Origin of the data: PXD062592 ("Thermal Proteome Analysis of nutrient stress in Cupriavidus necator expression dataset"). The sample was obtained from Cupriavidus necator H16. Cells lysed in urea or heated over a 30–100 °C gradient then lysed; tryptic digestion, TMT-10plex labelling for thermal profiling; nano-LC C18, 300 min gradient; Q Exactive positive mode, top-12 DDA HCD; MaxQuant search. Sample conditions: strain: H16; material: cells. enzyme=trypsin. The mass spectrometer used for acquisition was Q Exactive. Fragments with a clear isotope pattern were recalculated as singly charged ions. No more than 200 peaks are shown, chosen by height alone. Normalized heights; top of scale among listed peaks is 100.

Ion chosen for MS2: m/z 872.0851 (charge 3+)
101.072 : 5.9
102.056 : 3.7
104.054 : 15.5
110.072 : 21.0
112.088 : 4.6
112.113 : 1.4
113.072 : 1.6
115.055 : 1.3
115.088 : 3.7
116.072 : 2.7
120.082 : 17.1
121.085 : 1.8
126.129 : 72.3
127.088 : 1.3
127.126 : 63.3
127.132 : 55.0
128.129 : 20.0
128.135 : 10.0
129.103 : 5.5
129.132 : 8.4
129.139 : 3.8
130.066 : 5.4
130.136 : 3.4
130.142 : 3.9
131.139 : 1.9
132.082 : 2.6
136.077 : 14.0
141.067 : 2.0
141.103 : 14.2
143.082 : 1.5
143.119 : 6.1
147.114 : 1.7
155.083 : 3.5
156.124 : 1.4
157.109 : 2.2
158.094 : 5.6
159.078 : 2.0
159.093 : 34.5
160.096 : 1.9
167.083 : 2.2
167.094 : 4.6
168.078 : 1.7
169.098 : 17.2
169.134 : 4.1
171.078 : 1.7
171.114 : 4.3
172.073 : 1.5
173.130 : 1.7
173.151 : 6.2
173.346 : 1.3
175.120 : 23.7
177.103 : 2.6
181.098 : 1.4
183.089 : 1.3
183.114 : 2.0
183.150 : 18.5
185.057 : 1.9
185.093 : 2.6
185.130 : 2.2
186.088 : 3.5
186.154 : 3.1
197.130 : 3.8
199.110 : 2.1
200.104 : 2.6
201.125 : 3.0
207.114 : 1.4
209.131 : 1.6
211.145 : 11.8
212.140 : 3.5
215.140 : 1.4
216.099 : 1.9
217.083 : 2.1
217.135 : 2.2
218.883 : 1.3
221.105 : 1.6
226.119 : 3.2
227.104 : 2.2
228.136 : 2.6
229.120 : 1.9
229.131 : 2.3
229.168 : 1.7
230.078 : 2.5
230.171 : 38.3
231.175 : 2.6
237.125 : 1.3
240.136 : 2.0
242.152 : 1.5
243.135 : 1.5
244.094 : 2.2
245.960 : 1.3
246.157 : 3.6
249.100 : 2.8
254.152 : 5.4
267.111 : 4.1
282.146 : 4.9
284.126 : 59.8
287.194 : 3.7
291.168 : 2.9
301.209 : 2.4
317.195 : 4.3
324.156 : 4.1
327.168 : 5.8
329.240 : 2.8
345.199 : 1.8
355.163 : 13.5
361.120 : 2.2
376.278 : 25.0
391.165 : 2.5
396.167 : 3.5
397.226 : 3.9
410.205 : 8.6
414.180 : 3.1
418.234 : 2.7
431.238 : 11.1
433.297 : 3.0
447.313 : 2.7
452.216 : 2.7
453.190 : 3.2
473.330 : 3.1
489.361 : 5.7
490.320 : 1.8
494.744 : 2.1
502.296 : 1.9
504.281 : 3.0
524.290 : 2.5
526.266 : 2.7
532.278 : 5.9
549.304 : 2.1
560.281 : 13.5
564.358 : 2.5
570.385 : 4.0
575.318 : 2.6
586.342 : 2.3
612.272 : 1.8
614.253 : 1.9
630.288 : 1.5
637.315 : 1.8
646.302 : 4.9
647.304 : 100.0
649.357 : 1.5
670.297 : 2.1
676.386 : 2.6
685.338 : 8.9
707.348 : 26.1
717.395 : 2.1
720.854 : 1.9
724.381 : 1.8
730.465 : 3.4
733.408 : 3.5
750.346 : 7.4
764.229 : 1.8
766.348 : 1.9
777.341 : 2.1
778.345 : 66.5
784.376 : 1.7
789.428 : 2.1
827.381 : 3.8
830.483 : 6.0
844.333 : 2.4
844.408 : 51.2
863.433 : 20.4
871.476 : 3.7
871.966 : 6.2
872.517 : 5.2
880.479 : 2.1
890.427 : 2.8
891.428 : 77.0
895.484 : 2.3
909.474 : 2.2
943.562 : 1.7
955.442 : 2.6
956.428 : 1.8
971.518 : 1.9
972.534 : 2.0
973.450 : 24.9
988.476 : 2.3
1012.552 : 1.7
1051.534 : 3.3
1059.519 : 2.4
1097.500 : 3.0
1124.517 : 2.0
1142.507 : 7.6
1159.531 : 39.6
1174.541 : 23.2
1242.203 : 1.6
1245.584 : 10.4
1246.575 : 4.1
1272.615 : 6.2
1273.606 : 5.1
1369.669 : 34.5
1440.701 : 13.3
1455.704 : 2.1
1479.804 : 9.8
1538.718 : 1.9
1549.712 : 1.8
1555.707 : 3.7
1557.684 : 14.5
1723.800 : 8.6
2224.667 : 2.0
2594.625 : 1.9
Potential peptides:
  (tmt)-GMNDMLPADAPLWEHFENAAR	99%
Modified residues: a TMT 6/10/11-plex tag on the N-terminus
Molecular formula: C112[13C]4H173N30[15N]O34S2
Monoisotopic mass: 2613.2307 Da
Cleavages seen: 20 of 20
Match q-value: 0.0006
From protein: Histidine--tRNA ligase (hisS, Q0K963)
Organism: Cupriavidus necator
Residues the ladder does not order: none
Ion assignments:
ion	m/z
imm(E)	102.06
imm(M)	104.05
imm(H)	110.07
imm(R-NH3)	112.09
int AA-CO	115.09
imm(F)	120.08
imm(F) isotope	121.09
reporter	126.13
reporter	127.13
reporter	127.13
reporter	128.13
reporter	128.14
reporter	129.13
reporter	129.14
reporter	130.14
reporter	130.14
reporter	131.14
int PA-CO	141.10
int AA	143.08
y1-H2O	157.11
y1-NH3	158.09
imm(W)	159.09
imm(W) isotope	160.10
int PA	169.10
y1	175.12
int LP-CO	183.15
int NA	186.09
int LP	211.15
int EN-CO	216.10
y2-NH3	229.13
int ND	230.08
whole tag	230.17
whole tag isotope	231.18
int EN	244.09
y2	246.16
int EH-H2O	249.10
int EH	267.11
int PAD	284.13
b1	287.19
y3	317.20
int PADA	355.16
int MND	361.12
int FEN	391.17
int EHF-H2O	396.17
int PLW	397.23
int EHF	414.18
b2	418.23
y4	431.24
int PADAP	452.22
int WEH	453.19
a3	504.28
int PLWE	526.27
b3	532.28
y5	560.28
b4	647.30
y11^2	685.34
y6	707.35
y12^2	720.85
a5	750.35
b5	778.35
y7-NH3	827.38
y7	844.41
a6	863.43
b6	891.43
y8-H2O	955.44
y8-NH3	956.43
y8	973.45
b7	988.48
b8	1059.52
y9-NH3	1142.51
y9	1159.53
b9	1174.54
b10	1245.58
y10	1272.62
y11	1369.67
y12	1440.70
y13-NH3	1538.72